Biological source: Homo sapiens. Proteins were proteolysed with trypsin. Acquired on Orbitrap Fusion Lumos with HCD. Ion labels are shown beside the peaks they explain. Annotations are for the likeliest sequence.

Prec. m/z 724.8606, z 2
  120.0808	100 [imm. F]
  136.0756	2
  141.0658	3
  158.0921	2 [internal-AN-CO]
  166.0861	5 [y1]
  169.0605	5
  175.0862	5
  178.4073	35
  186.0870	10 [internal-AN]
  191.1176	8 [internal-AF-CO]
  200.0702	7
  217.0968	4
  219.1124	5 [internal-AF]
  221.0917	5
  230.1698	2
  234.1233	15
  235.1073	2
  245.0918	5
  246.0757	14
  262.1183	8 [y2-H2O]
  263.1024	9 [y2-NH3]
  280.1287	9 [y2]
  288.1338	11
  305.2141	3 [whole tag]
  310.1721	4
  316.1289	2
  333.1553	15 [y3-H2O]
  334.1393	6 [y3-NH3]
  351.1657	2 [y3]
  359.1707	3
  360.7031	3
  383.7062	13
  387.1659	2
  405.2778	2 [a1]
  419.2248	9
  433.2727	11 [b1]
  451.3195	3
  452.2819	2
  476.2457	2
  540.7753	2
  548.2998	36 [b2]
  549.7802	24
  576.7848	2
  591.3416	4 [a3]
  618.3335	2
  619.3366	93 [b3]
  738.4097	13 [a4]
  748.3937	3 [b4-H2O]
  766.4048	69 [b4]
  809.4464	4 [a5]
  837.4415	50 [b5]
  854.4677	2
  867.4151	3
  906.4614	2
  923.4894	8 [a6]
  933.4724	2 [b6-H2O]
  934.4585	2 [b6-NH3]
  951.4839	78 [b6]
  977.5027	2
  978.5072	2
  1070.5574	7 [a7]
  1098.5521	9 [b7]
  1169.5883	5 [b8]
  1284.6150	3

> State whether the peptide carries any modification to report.
Modified: yes (a TMTpro tag on the N-terminus).

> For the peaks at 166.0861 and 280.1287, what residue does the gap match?
Gap 114.0426: asparagine (N), residue mass 114.0429.

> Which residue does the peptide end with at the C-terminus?
The residue is phenylalanine (F).

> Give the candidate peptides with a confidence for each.
(tmtpro)-QDAFANFANF (99%)

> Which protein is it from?
Clathrin interactor 1 (CLINT1, Q14677), residues 614 to 623.

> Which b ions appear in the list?
b1, b2, b3, b4, b5, b6, b7 and b8.

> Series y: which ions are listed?
y1, y2 and y3.

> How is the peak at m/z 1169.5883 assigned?
The peak at m/z 1169.5883 belongs to b8, i.e. the first 8 residues (QDAFANFA), charge 1+.